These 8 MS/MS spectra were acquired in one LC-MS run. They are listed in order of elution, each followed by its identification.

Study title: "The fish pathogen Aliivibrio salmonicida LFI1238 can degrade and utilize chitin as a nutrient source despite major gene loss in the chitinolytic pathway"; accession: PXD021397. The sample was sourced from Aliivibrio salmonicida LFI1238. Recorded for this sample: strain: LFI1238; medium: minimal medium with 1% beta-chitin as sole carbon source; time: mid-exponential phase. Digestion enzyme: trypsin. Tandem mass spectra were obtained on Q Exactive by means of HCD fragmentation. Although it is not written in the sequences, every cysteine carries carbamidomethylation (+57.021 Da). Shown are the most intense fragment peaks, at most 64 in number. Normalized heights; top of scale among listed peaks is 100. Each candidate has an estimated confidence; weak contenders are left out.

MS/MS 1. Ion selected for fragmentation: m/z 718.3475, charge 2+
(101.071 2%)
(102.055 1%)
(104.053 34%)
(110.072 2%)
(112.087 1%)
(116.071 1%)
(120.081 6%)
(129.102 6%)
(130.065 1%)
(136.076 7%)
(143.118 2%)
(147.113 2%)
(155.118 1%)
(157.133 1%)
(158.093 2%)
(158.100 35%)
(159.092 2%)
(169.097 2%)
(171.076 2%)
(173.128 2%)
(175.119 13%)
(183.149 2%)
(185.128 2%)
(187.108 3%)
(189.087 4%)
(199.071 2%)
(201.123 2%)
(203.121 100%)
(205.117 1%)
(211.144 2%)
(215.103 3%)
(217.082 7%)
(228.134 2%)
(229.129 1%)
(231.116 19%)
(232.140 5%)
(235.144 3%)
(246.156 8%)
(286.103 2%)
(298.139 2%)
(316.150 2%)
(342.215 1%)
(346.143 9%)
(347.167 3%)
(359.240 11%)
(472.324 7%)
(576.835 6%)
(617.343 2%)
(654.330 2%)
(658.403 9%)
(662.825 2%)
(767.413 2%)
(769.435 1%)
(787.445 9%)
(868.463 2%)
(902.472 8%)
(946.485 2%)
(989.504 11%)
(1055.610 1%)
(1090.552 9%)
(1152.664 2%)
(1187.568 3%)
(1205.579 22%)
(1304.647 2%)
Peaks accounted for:
- y1 +R, 175.119
- y2 +A, 246.156
- y3 +L, 359.240
- y4 +I, 472.324
- y5 +W, 658.403
- y6 +E, 787.445
- y7 +D, 902.472
- y8 +S, 989.504
- y9 +T, 1090.552
- y10 +D, 1205.579
- y11 +V, 1304.647
- b2 +MV, 231.116
- b3 +D, 346.143
- y1-NH3, 158.093
- y2-NH3, 229.129
- y3-NH3, 342.215
- y6-H2O, 769.435
- y10-H2O, 1187.568
- a2, 203.121
- internal LA-CO, 157.133
- internal TS-H2O, 171.076
- internal LA, 185.128
- internal VD-CO, 187.108
- internal TS, 189.087
- internal DT-H2O, 199.071
- internal VD, 215.103
- internal DT, 217.082
- internal VDT-H2O, 298.139
- internal VDT, 316.150
- Imm-E, 102.055
- Imm-M, 104.053
- Imm-R-NH3, 112.087
- Imm-W, 159.092
Match: MVDTSDEWILAR
Confidence: 99%
Molecular formula: C62H98N16O21S
Taxon: Aliivibrio salmonicida
Stretches of unproven order: none

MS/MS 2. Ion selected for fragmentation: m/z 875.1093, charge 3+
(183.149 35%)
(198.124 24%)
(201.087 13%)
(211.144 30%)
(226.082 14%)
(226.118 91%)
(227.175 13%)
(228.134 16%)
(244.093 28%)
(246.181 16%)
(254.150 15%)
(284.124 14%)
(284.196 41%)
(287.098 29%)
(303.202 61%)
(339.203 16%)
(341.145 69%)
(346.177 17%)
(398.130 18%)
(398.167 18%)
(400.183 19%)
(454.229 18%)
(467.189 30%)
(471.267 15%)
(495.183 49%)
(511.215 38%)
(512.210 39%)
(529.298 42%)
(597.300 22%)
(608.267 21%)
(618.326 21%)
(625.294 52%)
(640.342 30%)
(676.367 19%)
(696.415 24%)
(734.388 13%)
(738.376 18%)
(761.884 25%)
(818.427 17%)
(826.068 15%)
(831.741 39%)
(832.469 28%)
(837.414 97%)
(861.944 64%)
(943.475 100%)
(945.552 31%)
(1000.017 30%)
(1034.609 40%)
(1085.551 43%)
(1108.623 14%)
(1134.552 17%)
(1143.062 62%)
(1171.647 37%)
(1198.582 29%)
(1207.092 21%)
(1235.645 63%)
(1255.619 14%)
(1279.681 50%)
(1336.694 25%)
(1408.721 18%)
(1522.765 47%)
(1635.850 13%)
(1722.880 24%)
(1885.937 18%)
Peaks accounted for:
- y2 +VK, 246.181
- y3 +G, 303.202
- y5 +PE, 529.298
- y6 +F, 676.367
- y7 +R, 832.469
- y8 +I, 945.552
- y9 +Y, 1108.623
- y11 +GN, 1279.681
- y11++, 640.342
- y12 +E, 1408.721
- y13 +N, 1522.765
- y13++, 761.884
- y14 +I, 1635.850
- y14++, 818.427
- y15 +S, 1722.880
- y15++, 861.944
- y16 +Y, 1885.937
- y16++, 943.475
- y17++ +I, 1000.017
- y19++ +GN, 1085.551
- y20++ +D, 1143.062
- y21++ +Q, 1207.092
- y22++ +P, 1255.619
- y22+++, 837.414
- b2 +IP, 211.144
- b3 +Q, 339.203
- b4 +D, 454.229
- b6 +GN, 625.294
- b7 +I, 738.376
- y20-NH3++, 1134.552
- b6-NH3, 608.267
- b11-NH3, 1198.582
- a2, 183.149
- a6, 597.300
- internal PQ-CO, 198.124
- internal PQ, 226.118
- internal NI, 228.134
- internal QD, 244.093
- internal PEG, 284.124
- internal DGN, 287.098
- internal PQD, 341.145
- internal PQDG, 398.167
- internal DGNI, 400.183
- internal PQDGN, 512.210
Match: IPQDGNIYSINEGNYIRFPEGVK
Confidence: 99%
Molecular formula: C118H179N31O37
Taxon: Aliivibrio salmonicida
Stretches of unproven order: G5-N6, G13-N14, P19-E20, V22-K23
Probable co-eluting peptide: VALMTPYQINM(+15.99)NVIK (2+), giving b3 284.196, y6 734.388, y10 1235.645, y11 1336.694

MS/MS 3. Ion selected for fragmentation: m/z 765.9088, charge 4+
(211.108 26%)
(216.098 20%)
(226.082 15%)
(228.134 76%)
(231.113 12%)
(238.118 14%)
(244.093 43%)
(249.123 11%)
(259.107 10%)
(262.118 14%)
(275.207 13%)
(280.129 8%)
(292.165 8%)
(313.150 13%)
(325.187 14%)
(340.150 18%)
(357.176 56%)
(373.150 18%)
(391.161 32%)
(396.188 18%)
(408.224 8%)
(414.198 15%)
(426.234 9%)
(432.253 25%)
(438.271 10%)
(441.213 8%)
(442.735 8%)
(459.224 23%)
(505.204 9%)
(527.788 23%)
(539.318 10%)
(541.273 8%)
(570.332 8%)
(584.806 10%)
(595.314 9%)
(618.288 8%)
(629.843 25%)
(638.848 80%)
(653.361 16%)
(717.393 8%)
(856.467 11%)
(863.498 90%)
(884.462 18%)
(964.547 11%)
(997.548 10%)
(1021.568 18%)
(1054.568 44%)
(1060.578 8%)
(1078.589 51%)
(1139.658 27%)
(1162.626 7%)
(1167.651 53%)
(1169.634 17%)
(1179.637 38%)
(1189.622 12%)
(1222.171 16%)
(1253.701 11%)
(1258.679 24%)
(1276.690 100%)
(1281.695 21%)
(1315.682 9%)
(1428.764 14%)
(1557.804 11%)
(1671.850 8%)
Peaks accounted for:
- y2 +KK, 275.207
- y3 +Y, 438.271
- y4 +T, 539.318
- y5 +N, 653.361
- y7 +PL, 863.498
- y7++, 432.253
- y8 +T, 964.547
- y9 +G, 1021.568
- y10 +G, 1078.589
- y11 +T, 1179.637
- y12 +P, 1276.690
- y12++, 638.848
- y12+++, 426.234
- y23++, 1222.171
- b2 +IN, 228.134
- b3 +E, 357.176
- b5 +FN, 618.288
- b15, 1671.850
- y10-H2O, 1060.578
- y12-H2O, 1258.679
- y12-H2O++, 629.843
- b2-NH3, 211.108
- b3-NH3, 340.150
- b16-NH3++, 884.462
- internal NT, 216.098
- internal NE-H2O, 226.082
- internal NE, 244.093
- internal FN, 262.118
- internal YK, 292.165
- internal NPT, 313.150
- internal PLN, 325.187
- internal NEF-H2O, 373.150
- internal NEF, 391.161
- internal PTGGT, 414.198
- internal NEFN, 505.204
- internal PTADR, 541.273
- internal PLNTYK, 717.393
Match: INEFNPTADRPFVLGLPTGGTPLNTYKK
Confidence: 99%
Molecular formula: C140H218N36O41
Taxon: Aliivibrio salmonicida
Stretches of unproven order: I1-N2, F4-N5, P6-G15, P22-L23

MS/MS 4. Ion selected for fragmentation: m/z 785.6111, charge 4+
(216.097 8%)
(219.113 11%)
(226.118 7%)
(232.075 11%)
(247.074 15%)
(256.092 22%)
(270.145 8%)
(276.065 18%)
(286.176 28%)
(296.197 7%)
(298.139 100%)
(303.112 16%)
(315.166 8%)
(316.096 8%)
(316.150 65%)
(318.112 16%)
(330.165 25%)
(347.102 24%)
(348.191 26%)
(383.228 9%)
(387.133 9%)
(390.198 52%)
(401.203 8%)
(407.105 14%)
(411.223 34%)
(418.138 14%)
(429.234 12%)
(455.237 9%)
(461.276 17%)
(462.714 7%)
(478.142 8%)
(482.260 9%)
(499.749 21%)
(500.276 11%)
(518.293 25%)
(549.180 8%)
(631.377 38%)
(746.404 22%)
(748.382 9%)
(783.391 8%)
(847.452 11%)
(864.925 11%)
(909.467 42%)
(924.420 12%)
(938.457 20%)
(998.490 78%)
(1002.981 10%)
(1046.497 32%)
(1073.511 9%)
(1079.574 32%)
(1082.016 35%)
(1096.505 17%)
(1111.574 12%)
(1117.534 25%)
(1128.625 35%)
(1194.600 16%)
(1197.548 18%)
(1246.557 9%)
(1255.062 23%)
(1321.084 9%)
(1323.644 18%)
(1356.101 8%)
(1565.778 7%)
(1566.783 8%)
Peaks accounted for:
- y4, 390.198
- y5 +K, 518.293
- y6 +L, 631.377
- y7 +D, 746.404
- y8 +Y, 909.467
- y8++, 455.237
- y10 +GI, 1079.574
- y11 +D, 1194.600
- y12 +E, 1323.644
- y14 +NK, 1565.778
- y14++, 783.391
- y15++ +Y, 864.925
- y16++ +F, 938.457
- y17++ +E, 1002.981
- y18++ +S, 1046.497
- y19++ +A, 1082.016
- y20++ +A, 1117.534
- y21++ +C, 1197.548
- y22++ +D, 1255.062
- y24++ +AM, 1356.101
- b3 +DVT, 316.150
- b4 +L, 429.234
- b5 +A, 500.276
- y3-H2O, 315.166
- y19-NH3++, 1073.511
- y22-NH3++, 1246.557
- b3-H2O, 298.139
- b4-H2O, 411.223
- b5-H2O, 482.260
- internal CA, 232.075
- internal MD, 247.074
- internal DC, 276.065
- internal TLA, 286.176
- internal CAA, 303.112
- internal AMD, 318.112
- internal DCA, 347.102
- internal MDC, 407.105
- internal DCAA, 418.138
- internal AMDC, 478.142
- y14 M+1, 1566.783
Match: DVTLAMDCAASEFYNKEDGIYDLKGEGK
Confidence: 99%
Molecular formula: C135H207N33O49S2
Taxon: Aliivibrio salmonicida
Stretches of unproven order: D1-T3, N15-K16, G19-I20, G25-K28
Probable co-eluting peptide: SLELPAIVGTNDITK (2+), giving b3 330.165, y7 748.382, y8 847.452, y11 1128.625

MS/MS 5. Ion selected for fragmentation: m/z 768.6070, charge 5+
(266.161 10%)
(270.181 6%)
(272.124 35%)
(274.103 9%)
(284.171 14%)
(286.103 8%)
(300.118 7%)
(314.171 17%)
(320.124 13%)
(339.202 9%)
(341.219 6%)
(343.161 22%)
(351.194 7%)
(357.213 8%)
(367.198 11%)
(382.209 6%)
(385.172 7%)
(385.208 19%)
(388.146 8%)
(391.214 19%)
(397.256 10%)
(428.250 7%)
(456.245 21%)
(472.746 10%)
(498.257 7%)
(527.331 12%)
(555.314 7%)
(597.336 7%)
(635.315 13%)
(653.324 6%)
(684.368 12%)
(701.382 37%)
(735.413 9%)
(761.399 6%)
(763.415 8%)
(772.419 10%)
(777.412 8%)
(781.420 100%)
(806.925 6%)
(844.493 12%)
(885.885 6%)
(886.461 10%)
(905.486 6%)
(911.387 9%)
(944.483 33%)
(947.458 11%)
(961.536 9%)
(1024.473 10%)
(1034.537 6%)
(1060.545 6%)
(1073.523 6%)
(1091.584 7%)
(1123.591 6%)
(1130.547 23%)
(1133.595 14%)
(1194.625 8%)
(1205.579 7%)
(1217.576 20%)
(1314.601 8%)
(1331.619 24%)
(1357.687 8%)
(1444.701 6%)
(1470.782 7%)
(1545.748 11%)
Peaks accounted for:
- y2 +HK, 284.171
- y3 +L, 397.256
- y5 +AE, 597.336
- y6 +S, 684.368
- y7 +P, 781.420
- y7++, 391.214
- y8 +Y, 944.483
- y8++, 472.746
- y9 +E, 1073.523
- y10 +G, 1130.547
- y11 +S, 1217.576
- y12 +N, 1331.619
- y13 +L, 1444.701
- y14 +T, 1545.748
- b3 +IAE, 314.171
- b4 +A, 385.208
- b5 +A, 456.245
- y2-H2O, 266.161
- y7-H2O, 763.415
- y7-H2O++, 382.209
- y12-NH3, 1314.601
- b4-H2O, 367.198
- a4, 357.213
- a5, 428.250
- internal IVG, 270.181
- internal AEA, 272.124
- internal SGE, 274.103
- internal AIVG, 341.219
- internal AEAA, 343.161
- internal PSAE, 385.172
- internal NSGE, 388.146
- internal PSAEL, 498.257
- internal PSAELH, 635.315
Match: IAEAAIVGVPHDIKGQAIYAYITLNSGEYPSAELHK
Confidence: 90%
Molecular formula: C175H272N44O53
Taxon: Aliivibrio salmonicida
Stretches of unproven order: I1-E3, I6-I22, A32-E33, H35-K36

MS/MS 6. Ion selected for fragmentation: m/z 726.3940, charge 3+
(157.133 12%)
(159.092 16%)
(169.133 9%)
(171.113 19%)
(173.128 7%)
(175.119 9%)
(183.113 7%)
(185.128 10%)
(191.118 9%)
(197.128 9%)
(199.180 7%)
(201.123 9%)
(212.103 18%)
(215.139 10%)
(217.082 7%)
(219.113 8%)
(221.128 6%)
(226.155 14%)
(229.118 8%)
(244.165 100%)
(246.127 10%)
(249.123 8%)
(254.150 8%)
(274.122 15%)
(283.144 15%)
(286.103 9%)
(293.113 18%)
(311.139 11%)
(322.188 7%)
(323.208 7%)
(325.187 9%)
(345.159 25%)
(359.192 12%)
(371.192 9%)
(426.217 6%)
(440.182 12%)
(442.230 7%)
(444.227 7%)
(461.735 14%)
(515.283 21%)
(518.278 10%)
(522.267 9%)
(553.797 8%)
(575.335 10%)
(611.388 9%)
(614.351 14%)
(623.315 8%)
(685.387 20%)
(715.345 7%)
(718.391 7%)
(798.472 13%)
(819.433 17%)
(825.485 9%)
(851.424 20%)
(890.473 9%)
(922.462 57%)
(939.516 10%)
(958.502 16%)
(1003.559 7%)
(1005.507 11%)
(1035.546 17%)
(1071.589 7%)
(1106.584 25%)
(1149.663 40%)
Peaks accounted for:
- y2 +PK, 244.165
- y3 +D, 359.192
- y5 +GV, 515.283
- y6 +V, 614.351
- y7 +A, 685.387
- y8 +L, 798.472
- y9 +C, 958.502
- y10 +I, 1071.589
- b2 +AL, 185.128
- b3 +H, 322.188
- b5 +EA, 522.267
- b6 +T, 623.315
- b8 +LD, 851.424
- b8++, 426.217
- b9 +A, 922.462
- b9++, 461.735
- b10 +L, 1035.546
- b10++, 518.278
- b11 +A, 1106.584
- b11++, 553.797
- y2-H2O, 226.155
- b7-H2O, 718.391
- a2, 157.133
- internal AV, 171.113
- internal TL-H2O, 197.128
- internal LD-CO, 201.123
- internal TL, 215.139
- internal LD, 229.118
- internal IC-CO, 246.127
- internal IC, 274.122
- internal AIC, 345.159
- internal DALA, 371.192
- internal CLAV, 444.227
Match: ALHEATLDALAICLAVGVDPK
Confidence: 99%
Molecular formula: C96H161N25O30S
Taxon: Aliivibrio salmonicida
Stretches of unproven order: A1-L2, E4-A5, L7-D8, G17-V18, P20-K21

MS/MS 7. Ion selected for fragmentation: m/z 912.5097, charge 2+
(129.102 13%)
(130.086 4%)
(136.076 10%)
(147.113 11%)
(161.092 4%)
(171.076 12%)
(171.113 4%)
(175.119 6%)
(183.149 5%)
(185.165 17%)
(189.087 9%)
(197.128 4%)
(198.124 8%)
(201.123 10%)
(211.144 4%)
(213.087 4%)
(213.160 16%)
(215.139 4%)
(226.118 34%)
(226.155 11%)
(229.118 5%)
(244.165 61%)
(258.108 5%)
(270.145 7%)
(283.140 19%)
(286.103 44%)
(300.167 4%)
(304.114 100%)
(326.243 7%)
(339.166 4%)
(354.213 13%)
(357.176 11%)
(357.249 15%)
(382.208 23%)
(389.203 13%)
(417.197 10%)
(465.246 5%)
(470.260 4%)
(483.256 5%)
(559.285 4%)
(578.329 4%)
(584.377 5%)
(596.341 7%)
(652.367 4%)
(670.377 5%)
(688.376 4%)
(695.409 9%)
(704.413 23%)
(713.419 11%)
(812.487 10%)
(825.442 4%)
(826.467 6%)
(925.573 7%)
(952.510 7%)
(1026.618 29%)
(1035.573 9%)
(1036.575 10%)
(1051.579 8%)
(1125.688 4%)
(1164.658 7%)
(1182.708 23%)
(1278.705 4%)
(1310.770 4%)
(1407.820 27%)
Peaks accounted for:
- y1 +K, 147.113
- y2 +P, 244.165
- y3 +L, 357.249
- y5 +QV, 584.377
- y6 +E, 713.419
- y7 +V, 812.487
- y8 +L, 925.573
- y9 +T, 1026.618
- y10 +V, 1125.688
- y11 +G, 1182.708
- y12 +Q, 1310.770
- y13 +P, 1407.820
- y13++, 704.413
- b2 +TS, 189.087
- b3 +D, 304.114
- b4 +L, 417.197
- y1-H2O, 129.102
- y1-NH3, 130.086
- y2-H2O, 226.155
- y6-H2O, 695.409
- b2-H2O, 171.076
- b3-H2O, 286.103
- a2, 161.092
- a4, 389.203
- internal LP-CO, 183.149
- internal LV-CO, 185.165
- internal TL-H2O, 197.128
- internal PQ-CO, 198.124
- internal VT, 201.123
- internal LP, 211.144
- internal LV, 213.160
- internal TL, 215.139
- internal PQ, 226.118
- internal DL, 229.118
- internal EQ, 258.108
- internal PQG, 283.140
- internal VEQ-H2O, 339.166
- internal VEQ, 357.176
- internal PQGV, 382.208
- internal LVEQ, 470.260
- internal PQGVT, 483.256
- internal PQGVTL, 596.341
Match: TSDLPQGVTLVEQVLPK
Confidence: 99%
Molecular formula: C81H138N20O27
Taxon: Aliivibrio salmonicida
Stretches of unproven order: T1-S2, Q13-V14

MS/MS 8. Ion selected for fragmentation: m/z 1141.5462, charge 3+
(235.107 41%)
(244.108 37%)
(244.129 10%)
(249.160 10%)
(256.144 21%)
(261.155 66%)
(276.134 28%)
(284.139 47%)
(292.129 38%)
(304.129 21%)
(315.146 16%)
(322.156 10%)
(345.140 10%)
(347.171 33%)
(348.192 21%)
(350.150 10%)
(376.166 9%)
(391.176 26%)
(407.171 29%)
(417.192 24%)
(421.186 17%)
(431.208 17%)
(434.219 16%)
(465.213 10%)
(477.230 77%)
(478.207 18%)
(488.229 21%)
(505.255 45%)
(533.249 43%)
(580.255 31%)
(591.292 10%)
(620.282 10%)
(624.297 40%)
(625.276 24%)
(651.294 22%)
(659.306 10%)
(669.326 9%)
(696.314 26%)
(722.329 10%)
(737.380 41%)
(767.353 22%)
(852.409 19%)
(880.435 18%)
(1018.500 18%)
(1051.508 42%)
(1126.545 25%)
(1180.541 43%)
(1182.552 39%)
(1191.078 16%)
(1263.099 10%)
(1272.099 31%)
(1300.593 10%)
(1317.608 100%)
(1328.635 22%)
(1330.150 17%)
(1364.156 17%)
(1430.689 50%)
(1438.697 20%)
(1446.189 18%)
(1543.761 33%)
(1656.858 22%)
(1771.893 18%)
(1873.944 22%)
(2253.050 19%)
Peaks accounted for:
- y2 +NK, 261.155
- y4 +SE, 477.230
- y5 +F, 624.297
- y6 +L, 737.380
- y7 +D, 852.409
- y9 +AQ, 1051.508
- y10 +E, 1180.541
- y11 +H, 1317.608
- y11++, 659.306
- y12 +I, 1430.689
- y13 +L, 1543.761
- y14 +L, 1656.858
- y15 +D, 1771.893
- y17++ +YT, 1018.500
- y19++ +TD, 1126.545
- y21++ +YQ, 1272.099
- y22++ +L, 1328.635
- y23++ +A, 1364.156
- b4, 347.171
- b5 +W, 533.249
- b6 +Y, 696.314
- b7 +A, 767.353
- b8 +L, 880.435
- y2-NH3, 244.129
- y21-H2O++, 1263.099
- a5, 505.255
- internal YA, 235.107
- internal GW, 244.108
- internal AFG, 276.134
- internal YQ, 292.129
- internal WY-CO, 322.156
- internal QTD, 345.140
- internal YAL, 348.192
- internal WY, 350.150
- internal FGW, 391.176
- internal GWY, 407.171
- internal WYA, 421.186
- internal GWYA, 478.207
Match: AAFGWYALYQTDYTDLLIHEAQDLFSENK
Confidence: 99%
Molecular formula: C159H224N36O49
Taxon: Aliivibrio salmonicida
Stretches of unproven order: A1-G4, Y9-Q10, T11-D12, Y13-T14, A21-Q22, S26-E27, N28-K29